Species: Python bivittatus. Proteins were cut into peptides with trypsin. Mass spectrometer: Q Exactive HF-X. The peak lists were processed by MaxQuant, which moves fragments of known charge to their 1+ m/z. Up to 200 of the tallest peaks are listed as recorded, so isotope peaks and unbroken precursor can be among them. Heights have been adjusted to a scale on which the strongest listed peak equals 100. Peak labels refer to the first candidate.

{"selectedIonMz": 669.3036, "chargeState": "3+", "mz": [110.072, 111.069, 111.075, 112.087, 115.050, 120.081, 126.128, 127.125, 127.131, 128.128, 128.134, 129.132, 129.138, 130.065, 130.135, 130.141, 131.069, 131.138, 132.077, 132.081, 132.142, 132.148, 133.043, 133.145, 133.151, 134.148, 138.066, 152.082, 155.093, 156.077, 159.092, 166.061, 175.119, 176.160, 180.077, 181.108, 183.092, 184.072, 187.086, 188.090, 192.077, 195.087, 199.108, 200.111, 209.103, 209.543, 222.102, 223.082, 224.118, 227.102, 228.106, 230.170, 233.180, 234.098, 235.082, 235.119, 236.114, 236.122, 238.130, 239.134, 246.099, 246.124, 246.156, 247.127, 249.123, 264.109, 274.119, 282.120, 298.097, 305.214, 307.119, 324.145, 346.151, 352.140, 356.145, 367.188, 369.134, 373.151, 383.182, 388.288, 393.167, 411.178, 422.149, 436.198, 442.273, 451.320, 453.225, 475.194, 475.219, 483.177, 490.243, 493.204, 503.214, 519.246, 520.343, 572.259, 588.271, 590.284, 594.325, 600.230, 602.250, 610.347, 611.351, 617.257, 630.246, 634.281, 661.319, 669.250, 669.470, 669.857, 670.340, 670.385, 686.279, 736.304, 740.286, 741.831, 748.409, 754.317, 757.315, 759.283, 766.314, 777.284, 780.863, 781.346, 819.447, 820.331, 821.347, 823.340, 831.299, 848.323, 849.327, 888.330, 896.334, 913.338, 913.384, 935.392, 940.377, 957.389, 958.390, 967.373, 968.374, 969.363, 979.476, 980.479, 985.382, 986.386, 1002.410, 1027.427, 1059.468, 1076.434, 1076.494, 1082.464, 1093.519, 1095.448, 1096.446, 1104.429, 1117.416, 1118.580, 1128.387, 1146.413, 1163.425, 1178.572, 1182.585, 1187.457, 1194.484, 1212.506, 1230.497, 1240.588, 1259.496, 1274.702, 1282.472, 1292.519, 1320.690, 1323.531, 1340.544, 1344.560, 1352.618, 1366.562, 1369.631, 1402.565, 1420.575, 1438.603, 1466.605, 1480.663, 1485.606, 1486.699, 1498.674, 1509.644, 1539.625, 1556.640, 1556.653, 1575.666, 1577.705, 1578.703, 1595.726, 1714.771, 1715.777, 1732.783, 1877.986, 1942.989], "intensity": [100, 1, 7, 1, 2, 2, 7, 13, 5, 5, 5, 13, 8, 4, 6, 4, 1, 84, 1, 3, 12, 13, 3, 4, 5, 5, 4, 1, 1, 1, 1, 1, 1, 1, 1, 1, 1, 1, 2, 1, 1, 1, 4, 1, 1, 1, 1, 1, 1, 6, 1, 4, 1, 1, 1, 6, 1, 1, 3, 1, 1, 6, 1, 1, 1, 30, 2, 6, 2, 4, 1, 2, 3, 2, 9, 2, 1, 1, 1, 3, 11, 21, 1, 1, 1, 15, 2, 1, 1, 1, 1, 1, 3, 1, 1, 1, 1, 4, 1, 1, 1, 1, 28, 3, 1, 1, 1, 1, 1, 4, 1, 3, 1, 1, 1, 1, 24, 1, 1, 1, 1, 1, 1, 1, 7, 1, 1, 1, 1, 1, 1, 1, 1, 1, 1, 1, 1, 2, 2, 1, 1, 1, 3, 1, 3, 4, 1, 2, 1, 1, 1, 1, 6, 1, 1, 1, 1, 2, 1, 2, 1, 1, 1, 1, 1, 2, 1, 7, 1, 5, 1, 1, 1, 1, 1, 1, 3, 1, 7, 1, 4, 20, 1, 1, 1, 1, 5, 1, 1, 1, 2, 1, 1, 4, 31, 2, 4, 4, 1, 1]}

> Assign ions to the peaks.
110.072 → H immonium
131.138 → reporter
1595.726 → y10
611.351 → y2
748.409 → y3
411.178 → b3
451.320 → y1
127.125 → reporter
132.148 → reporter
129.132 → reporter
132.142 → reporter
393.167 → b3-H2O
356.145 → internal-PEE
129.138 → reporter
819.447 → y4
111.075 → H immonium iso1
1369.631 → y8
1240.588 → y7
126.128 → reporter
130.135 → reporter
227.102 → internal-PE
1093.519 → y6
235.119 → internal-HP
246.124 → a2
128.128 → reporter
133.151 → reporter
1498.674 → y9
128.134 → reporter
127.131 → reporter
134.148 → reporter
1578.703 → y10-NH3
130.141 → reporter
1732.783 → y11
133.145 → reporter
199.108 → internal-PE-CO
305.214 → whole tag
979.476 → y5
503.214 → internal-PEEF
133.043 → C(cam) immonium
617.257 → internal-PEEFN
120.081 → F immonium
274.119 → b2
1027.427 → b8
324.145 → internal-WH
1714.771 → y11-H2O
298.097 → internal-HC(cam)
980.479 → y5 iso1
777.284 → internal-PEEFNC(cam)
247.127 → a2 iso1
209.103 → internal-AH
159.092 → W immonium
766.314 → b6
490.243 → y5++
913.384 → b7
236.122 → internal-HP iso1
228.106 → internal-PE iso1
1480.663 → y9-H2O
369.134 → internal-C(cam)AH
1076.494 → y6-NH3
181.108 → internal-AH-CO
422.149 → internal-FNC(cam)
483.177 → internal-NC(cam)AH
594.325 → y2-NH3
1187.457 → b9
383.182 → a3
493.204 → internal-HPEE
200.111 → internal-PE-CO iso1
1577.705 → y10-H2O

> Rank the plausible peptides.
SWHPEEFNC(cam)AHC(cam)K(tmtpro), probability 99%

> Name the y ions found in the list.
y1, y2, y3, y4, y5, y6, y7, y8, y9, y10 and y11.

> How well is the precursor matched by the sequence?
Calculated m/z 669.3038 implies an error of -0.3 ppm.